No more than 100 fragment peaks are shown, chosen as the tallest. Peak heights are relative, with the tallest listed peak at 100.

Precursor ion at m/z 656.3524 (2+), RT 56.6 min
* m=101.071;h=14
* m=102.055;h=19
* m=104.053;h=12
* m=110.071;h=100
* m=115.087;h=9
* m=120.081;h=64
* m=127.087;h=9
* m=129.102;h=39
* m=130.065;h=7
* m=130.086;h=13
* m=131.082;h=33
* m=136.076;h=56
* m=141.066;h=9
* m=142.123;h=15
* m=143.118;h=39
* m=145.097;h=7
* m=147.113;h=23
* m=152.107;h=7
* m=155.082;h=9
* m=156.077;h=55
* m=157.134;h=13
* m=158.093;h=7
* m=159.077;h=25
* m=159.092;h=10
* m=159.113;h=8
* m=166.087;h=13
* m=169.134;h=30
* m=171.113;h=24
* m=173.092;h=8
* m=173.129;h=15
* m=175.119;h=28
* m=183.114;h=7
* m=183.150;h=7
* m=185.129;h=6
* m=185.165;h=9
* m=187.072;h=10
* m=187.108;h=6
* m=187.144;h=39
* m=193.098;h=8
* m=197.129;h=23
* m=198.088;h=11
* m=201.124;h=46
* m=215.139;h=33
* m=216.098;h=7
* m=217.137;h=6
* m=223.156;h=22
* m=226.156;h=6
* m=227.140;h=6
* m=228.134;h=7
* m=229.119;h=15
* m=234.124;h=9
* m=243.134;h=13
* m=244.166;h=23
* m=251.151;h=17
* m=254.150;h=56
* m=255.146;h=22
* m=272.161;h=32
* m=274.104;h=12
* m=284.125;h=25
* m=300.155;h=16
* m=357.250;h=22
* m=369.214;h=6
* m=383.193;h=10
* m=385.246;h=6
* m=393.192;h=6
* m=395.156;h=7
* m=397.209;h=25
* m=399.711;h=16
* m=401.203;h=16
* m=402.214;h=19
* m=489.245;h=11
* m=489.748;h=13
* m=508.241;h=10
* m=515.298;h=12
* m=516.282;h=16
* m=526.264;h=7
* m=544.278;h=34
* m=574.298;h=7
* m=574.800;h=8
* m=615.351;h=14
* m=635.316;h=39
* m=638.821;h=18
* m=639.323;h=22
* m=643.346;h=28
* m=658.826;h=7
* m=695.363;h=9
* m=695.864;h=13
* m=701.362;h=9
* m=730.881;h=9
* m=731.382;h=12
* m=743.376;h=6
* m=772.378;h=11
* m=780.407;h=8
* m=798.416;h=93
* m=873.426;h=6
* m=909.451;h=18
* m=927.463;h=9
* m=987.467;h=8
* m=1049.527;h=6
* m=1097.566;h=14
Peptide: LTGLEPGELFVH - 99%
Mods: none
Formula: C61H94N14O18
Intensity explained: 46%
Cleavages seen: 9 of 11
Precursor neutral mass: 1310.690 Da
Peptide ends: one end was not made by the enzyme
Residues whose order the peaks leave open: L1-T2, G7-E8
Peak annotations: y1 = 156.077; y2 = 255.146; y3 = 402.214; y4 = 515.298; y6 = 701.362; y7 = 798.416; y7++ = 399.711; y8 = 927.463; y10 = 1097.566; b2 = 215.139; b3 = 272.161; b4 = 385.246; y7-H2O = 780.407; y8-H2O = 909.451; b2-H2O = 197.129; b3-H2O = 254.150; a2 = 187.144; a3 = 244.166; a4 = 357.250; int. EPG = 284.125; int. GLE = 300.155; int. GLEP = 397.209; int. TGLE = 401.203; int. PGELF = 544.278; int. PGELFV = 643.346; immonium E = 102.055; immonium H = 110.071; immonium F = 120.081

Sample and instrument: The digest was prepared with trypsin. Which fragmentation method? HCD.